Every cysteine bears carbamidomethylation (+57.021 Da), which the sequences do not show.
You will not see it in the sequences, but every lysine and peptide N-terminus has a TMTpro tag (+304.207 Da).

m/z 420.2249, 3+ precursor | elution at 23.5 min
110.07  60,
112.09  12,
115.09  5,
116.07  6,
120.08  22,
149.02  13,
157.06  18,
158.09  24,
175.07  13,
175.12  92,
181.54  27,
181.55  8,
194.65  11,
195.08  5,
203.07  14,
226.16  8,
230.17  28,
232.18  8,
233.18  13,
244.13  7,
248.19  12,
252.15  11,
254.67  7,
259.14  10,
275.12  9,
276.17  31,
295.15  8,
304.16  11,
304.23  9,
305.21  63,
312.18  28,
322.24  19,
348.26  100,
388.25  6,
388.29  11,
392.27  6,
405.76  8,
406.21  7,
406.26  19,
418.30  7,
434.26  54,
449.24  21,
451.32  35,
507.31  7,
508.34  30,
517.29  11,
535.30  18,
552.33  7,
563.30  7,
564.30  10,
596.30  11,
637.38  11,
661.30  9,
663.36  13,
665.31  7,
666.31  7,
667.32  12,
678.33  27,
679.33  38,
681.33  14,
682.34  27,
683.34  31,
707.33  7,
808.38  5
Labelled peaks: y1 +R 175.12; y2 +H 312.18; y3 +H 449.24; y4 +F 596.30; b1 +E 434.26; b2 +T 535.30; b3 +Q 663.36; y1-NH3 158.09; y2-NH3 295.15; y5-NH3 707.33; y6-NH3 808.38; b2-H2O 517.29; a1 406.26; a2 507.31; H immonium 110.07; R-NH3 immonium 112.09; F immonium 120.08; tag ion 305.21
Match: ETQFHHR 99%
Modifications: only the fixed ones
Precursor error: -0.8 ppm
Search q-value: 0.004
Protein: IQ motif and SEC7 domain-containing protein 2 (Iqsec2, Q5DU25)
Organism: Mus musculus
Neutral mass: 1257.653 Da

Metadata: The sample was obtained from Mus musculus. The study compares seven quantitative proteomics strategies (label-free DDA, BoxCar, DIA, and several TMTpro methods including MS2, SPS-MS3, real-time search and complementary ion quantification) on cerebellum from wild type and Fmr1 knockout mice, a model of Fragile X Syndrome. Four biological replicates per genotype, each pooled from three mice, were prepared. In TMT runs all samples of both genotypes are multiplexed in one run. The sample: material: cerebellum; tmt mix: wild type and Fmr1 knockout. For digestion, trypsin was used. Data were collected with HCD fragmentation on Orbitrap Eclipse.